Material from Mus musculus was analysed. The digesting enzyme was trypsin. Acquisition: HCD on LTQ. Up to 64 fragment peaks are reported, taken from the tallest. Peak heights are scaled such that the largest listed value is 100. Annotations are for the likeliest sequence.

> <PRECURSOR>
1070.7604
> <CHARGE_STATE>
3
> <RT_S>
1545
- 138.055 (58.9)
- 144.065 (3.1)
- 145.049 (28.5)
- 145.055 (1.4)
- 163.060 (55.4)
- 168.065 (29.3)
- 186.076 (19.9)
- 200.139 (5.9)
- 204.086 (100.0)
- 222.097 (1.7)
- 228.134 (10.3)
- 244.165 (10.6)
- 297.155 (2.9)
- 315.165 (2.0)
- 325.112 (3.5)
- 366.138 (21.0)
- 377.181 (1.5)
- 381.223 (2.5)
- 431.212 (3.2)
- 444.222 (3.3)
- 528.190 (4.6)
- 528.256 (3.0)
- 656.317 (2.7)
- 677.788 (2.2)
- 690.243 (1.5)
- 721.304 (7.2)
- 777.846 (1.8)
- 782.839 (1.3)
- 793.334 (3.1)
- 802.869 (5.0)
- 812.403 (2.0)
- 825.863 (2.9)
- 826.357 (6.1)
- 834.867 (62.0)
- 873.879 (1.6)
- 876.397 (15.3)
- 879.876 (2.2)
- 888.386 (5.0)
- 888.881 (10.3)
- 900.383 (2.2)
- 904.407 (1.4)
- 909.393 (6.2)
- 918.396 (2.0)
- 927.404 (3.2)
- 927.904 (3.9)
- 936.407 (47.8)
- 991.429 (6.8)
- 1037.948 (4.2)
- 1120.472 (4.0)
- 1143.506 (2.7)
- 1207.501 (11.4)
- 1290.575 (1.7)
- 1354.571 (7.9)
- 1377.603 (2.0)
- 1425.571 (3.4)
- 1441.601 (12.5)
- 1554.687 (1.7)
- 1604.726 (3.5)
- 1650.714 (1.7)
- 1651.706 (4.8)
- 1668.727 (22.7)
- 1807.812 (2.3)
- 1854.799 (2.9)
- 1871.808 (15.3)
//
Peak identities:
HexNAc oxonium	204.09
Y0 2+	834.87
HexNAc fragment oxonium	138.06
Y1 2+	936.41
HexNAc-2H2O oxonium	168.07
Y0	1668.73
HexHexNAc oxonium	366.14
HexNAc-H2O oxonium	186.08
y7	876.40
Y1	1871.81
y12	1441.60
y10	1207.50
y2	244.17
b2	228.13
y11	1354.57
y12 2+	721.30
y8	991.43
a2	200.14
Hex2HexNAc oxonium	528.19
Y2 2+	1037.95
y9	1120.47
b12	1425.57
b4-H2O	444.22
HexNAc fragment oxonium	144.07
b7	793.33
y4	528.26
b3-H2O	297.16
y10-CH4SO	1143.51
y5	656.32
y3	381.22
y11 2+	677.79
y7-CH4SO	812.40
y12-CH4SO	1377.60
b3	315.17
y13 2+	777.85
y13	1554.69
y11-CH4SO	1290.58
Candidate: N[Glycan:HexNAc2Hex7]LSFSEDGYQM[Oxidation]HPK via the M+1 peak, probable
Chemical formula: C130H201N21O70S
Calculated monoisotopic mass: 3208.2535 Da
From protein: Glutamate receptor ionotropic, NMDA 2B (Grin2b, Q01097)
Residues: 348-361
Precursor neutral mass: 3209.259 Da (M+1 peak)
Stretches of unproven order: G8-Y9, P13-K14